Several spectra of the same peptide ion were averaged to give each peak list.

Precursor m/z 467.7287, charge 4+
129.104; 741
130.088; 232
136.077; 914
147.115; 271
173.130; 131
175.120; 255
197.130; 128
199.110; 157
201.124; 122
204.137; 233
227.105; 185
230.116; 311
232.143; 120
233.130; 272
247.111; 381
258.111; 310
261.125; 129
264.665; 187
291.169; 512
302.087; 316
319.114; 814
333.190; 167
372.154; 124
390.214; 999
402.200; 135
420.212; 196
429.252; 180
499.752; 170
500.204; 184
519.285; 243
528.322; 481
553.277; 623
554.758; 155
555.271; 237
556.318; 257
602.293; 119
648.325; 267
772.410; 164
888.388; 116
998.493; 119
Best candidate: VPY(+57.02)MLVC(+57.02)GDKEVESGK, probability 99%
Formula: C80H130N20O27S2; Theoretical neutral mass: 1866.8856 Da; Share of listed intensity explained: 36%; Bond coverage: 8 of 15; Species: Escherichia coli
Fragment annotation: Y immonium = 136.077 | y1-H2O = 129.104 | y3 = 291.169 | y1 = 147.115 | y6 = 648.325 | y5 = 519.285 | y2 = 204.137 | y1-NH3 = 130.088 | y4 = 420.212 | y10^2 = 554.758 | y4-H2O = 402.200 | b2 = 197.130 | b10-NH3^2 = 602.293

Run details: The sample was obtained from Escherichia coli. Dissociation method: HCD.